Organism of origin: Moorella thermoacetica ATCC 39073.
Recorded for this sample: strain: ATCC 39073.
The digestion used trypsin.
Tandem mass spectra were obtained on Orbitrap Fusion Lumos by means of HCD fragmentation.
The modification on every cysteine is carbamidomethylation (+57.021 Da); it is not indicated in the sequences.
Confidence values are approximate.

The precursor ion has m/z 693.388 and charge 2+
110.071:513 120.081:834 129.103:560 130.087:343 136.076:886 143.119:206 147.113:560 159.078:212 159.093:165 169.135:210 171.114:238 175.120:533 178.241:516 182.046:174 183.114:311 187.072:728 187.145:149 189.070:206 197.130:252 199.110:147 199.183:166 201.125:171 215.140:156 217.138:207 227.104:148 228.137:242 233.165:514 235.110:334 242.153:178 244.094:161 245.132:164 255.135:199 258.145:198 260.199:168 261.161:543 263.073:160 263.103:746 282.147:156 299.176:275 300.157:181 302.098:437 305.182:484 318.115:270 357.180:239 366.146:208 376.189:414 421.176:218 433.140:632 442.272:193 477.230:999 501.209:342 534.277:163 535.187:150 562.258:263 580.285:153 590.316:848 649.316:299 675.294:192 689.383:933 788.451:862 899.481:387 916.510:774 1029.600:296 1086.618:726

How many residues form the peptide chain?
Length: 14 residues.

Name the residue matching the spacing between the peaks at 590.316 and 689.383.
The spacing comes out at 99.067. That corresponds to valine (V), residue mass 99.068.

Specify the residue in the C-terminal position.
Lysine, i.e. K.

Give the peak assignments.
477.23: y5 | 689.38: y7 | 788.45: y8 | 590.32: y6 | 916.51: y9 | 187.07: b2 | 1086.62: y11 | 129.10: y1-H2O | 147.11: y1 | 305.18: y3 | 899.48: y9-NH3 | 130.09: y1-NH3 | 1029.60: y10 | 357.18: b4 | 159.08: a2 | 300.16: b3 | 282.15: b3-H2O

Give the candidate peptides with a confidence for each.
GELGLQVVIGDGTK
Estimated confidence: 0.99

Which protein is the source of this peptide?
Trk system potassium uptake protein TrkA (Moth_1794, Q2RHJ4), residues 41 to 54; it is shared, with other genes numbering 2.

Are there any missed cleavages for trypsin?
No site was missed.

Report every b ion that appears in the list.
b2, b3 and b4.